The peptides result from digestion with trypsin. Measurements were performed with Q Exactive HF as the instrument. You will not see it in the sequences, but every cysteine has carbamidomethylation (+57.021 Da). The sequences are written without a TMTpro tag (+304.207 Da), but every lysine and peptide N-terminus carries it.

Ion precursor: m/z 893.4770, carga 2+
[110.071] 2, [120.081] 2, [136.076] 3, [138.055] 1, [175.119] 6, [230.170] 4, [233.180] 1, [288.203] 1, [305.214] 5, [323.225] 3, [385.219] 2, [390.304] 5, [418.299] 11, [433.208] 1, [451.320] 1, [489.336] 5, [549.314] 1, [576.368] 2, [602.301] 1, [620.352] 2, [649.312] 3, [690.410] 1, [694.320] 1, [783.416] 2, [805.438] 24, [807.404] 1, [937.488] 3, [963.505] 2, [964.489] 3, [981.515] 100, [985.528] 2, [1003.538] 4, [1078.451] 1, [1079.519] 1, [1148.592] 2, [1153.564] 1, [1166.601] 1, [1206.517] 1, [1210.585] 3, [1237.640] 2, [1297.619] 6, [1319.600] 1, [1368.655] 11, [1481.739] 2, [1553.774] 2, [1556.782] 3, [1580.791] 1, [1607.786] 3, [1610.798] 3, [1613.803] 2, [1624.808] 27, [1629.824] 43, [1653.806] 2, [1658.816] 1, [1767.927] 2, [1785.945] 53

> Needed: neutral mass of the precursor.
The neutral mass is 1784.939 Da, from (m/z − 1.00728) × 2.

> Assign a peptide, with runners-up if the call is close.
LASGGDPTYAFNIR
Conf.: 99%

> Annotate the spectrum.
120.081: imm. F | 136.076: imm. Y | 175.119: y1 | 288.203: y2 | 305.214: tag ion | 385.219: y3-NH3 | 390.304: a1 | 418.299: b1 | 433.208: PTYA internal | 489.336: b2 | 549.314: y4 | 576.368: b3 | 620.352: y5 | 649.312: y12++ | 690.410: b5 | 694.320: PTYAFN internal | 783.416: y6 | 805.438: b6 | 963.505: y8-H2O | 964.489: y8-NH3 | 981.515: y8 | 985.528: b8-H2O | 1003.538: b8 | 1079.519: y9-NH3 | 1148.592: b9-H2O | 1153.564: y10 | 1166.601: b9 | 1210.585: y11 | 1237.640: b10 | 1297.619: y12 | 1368.655: y13 | 1785.945: prec

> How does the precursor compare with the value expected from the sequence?
Against the calculated m/z of 893.4764, the error is +0.7 ppm.

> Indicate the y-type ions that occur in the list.
y1, y2, y4, y5, y6, y8, y10, y11, y12 and y13.

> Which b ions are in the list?
b1, b2, b3, b5, b6, b8, b9 and b10.

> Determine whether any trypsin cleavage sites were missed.
No, none.